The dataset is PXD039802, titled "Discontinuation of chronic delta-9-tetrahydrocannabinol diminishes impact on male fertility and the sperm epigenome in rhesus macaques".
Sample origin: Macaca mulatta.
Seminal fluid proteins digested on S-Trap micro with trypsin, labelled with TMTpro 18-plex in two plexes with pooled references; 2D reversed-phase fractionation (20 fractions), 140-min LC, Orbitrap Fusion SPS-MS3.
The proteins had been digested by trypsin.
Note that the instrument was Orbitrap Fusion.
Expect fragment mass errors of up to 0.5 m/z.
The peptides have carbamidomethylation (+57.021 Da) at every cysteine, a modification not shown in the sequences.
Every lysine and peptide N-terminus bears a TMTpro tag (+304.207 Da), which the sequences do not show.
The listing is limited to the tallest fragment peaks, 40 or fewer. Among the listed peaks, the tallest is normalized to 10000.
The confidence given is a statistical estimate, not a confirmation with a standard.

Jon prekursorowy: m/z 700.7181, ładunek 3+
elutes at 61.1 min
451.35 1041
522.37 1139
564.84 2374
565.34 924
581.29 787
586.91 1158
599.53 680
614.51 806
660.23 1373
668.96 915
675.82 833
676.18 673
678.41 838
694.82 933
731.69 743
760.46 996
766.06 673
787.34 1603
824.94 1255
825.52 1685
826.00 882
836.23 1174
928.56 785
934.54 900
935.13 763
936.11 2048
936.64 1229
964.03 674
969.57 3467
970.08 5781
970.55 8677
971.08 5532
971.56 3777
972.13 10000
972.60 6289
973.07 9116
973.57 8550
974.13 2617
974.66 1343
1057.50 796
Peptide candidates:
* FESMEECKK (0.90)
PTMs: only the fixed ones
Chemical formula: C73[13C]21H153N15[15N]6O27S2
Calculated mass: 2099.1213 Da
Intensity explained: 9%
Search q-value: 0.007
Stretches of unproven order: S3-E5, C7-K8
Explained peaks:
* 451.35 = y1
* 522.37 = y3^2+
* 581.29 = b2
* 586.91 = y4^2+
* 694.82 = parent-H2O^3+
* 760.46 = y7^2+
* 824.94 = y8^2+
* 928.56 = b5
* 1057.50 = b6